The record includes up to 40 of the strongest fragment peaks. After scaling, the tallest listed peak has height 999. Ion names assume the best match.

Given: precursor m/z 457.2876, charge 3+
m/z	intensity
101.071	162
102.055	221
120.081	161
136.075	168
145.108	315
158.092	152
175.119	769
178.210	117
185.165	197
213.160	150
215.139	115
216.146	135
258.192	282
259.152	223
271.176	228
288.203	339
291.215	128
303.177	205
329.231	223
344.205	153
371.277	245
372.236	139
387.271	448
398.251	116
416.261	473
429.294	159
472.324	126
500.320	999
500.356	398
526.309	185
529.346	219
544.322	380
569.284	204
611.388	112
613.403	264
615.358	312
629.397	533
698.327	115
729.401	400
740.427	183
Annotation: 175.12 -> y1 +R; 288.20 -> y2 +L; 387.27 -> y3 +V; 500.36 -> y4 +L; 629.40 -> y5 +E; 258.19 -> b1 +[iTRAQ4plex]-L; 371.28 -> b2 +L; 500.32 -> b3 +E; 613.40 -> b4 +L; 158.09 -> y1-NH3; 271.18 -> y2-NH3; 611.39 -> y5-H2O; 740.43 -> y6-NH3; 472.32 -> a3; 185.17 -> internal-LV-CO; 213.16 -> internal-LV; 101.07 -> imm Q; 102.06 -> imm E; 145.11 -> whole tag
Match: [iTRAQ4plex]-LLELQELVLR
Chance of being right: 99%
Mods: an iTRAQ 4-plex tag on the N-terminus
Chemical formula: C60[13C]3H112N15[15N]O17
Matched intensity: 59%
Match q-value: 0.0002
Taxon: Mus musculus
Measured neutral mass: 1368.841 Da

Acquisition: organism=Mus musculus. The peptides result from digestion with trypsin. Instrument: Q Exactive.